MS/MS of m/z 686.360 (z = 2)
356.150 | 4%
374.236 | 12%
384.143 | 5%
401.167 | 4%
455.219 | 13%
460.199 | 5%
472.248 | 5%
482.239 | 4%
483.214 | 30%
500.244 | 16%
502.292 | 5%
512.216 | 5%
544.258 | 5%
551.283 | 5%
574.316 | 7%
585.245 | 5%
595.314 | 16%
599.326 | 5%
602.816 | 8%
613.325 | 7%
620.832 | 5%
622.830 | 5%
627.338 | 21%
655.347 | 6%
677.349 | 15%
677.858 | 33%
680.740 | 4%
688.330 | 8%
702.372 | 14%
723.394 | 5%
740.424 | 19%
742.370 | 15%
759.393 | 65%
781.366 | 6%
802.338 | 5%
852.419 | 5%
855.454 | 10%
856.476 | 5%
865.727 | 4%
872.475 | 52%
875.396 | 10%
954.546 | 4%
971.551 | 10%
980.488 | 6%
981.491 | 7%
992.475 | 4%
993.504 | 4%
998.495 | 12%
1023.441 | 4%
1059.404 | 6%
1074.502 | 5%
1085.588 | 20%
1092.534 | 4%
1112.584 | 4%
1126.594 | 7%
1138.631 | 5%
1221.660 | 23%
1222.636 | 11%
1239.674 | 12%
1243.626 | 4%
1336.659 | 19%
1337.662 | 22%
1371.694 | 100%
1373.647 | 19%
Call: QSANVLGEAQKLN
Match probability: 0.99
Runners-up: none
Modifications: none
Formula: C57H98N18O21
Calculated monoisotopic mass: 1370.7154 Da
Intensity explained: 68%
Bonds covered: 10 of 12
Protein match: Immunoglobulin G-binding protein A (spa, P38507)
Position in protein: 74-86
Protein's organism: Staphylococcus aureus
Stretches of unproven order: S2-A3, E8-A9
Assigned peaks: y3 at 374.236; y4 at 502.292; y6 at 702.372; y7 at 759.393; y8 at 872.475; y9 at 971.551; y10 at 1085.588; y12 at 1243.626; b4 at 401.167; b5 at 500.244; b6 at 613.325; b10 at 998.495; b11 at 1126.594; b12 at 1239.674; y7-17 at 742.370; y8-17 at 855.454; y11-18 at 1138.631; b4-17 at 384.143; b5-18 at 482.239; b5-17 at 483.214; b6-18 at 595.314; b8-18 at 781.366; b9-18 at 852.419; b10-18 at 980.488; b12-18 at 1221.660; b12-17 at 1222.636; a5 at 472.248; precursor-18^2+ at 677.349; precursor-17^2+ at 677.858; precursor at 1371.694; b10-18 isotope at 981.491

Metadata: Biological source: Homo sapiens. The peptides were not produced by a protease digestion step. The data come from Bruker Daltonics timsTOF series.